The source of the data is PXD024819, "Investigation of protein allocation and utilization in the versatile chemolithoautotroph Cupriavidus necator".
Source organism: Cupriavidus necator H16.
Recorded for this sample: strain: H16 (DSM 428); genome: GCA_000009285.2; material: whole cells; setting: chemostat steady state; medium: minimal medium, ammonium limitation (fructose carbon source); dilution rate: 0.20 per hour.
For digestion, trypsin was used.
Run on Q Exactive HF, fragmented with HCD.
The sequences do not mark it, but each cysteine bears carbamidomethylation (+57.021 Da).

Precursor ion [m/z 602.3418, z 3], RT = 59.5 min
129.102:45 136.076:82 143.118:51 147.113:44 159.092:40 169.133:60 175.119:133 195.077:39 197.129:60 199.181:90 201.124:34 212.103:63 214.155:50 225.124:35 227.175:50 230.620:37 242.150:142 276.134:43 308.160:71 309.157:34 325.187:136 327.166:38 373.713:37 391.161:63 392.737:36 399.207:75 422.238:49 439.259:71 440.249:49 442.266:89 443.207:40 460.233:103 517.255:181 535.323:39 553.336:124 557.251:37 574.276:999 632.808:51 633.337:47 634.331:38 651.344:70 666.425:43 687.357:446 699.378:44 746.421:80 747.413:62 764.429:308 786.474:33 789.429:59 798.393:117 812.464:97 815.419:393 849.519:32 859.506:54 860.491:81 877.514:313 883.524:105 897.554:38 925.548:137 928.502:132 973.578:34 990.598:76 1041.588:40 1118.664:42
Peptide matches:
  NPLPAGTLLIQLGGPGMR (confidence 99%)
Modifications: none
Formula: C80H137N23O22S
Matched intensity: 74%
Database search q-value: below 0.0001
Source protein: Phosphoribosylformylglycinamidine synthase (purL, Q0KBH8)
Location: 450-467
Measured neutral mass: 1804.004 Da
Matched peaks:
175.119 → y1
195.077 → b2-NH3
199.181 → int. LL-CO
212.103 → b2
214.155 → int. IQ-CO
227.175 → int. LL
230.620 → y4++
242.150 → int. IQ
308.160 → b3-NH3
325.187 → b3
327.166 → int. PAGT
422.238 → b4
440.249 → int. PAGTL
443.207 → y4-NH3
460.233 → y4
517.255 → y5
553.336 → int. PAGTLL
557.251 → y6-NH3
574.276 → y6
633.337 → b7-H2O
651.344 → b7
687.357 → y7
746.421 → b8-H2O
764.429 → b8
798.393 → y8-NH3
815.419 → y8
849.519 → a9
859.506 → b9-H2O
860.491 → b9-NH3
877.514 → b9
928.502 → y9
973.578 → b10-NH3
990.598 → b10
1041.588 → y10
1118.664 → b11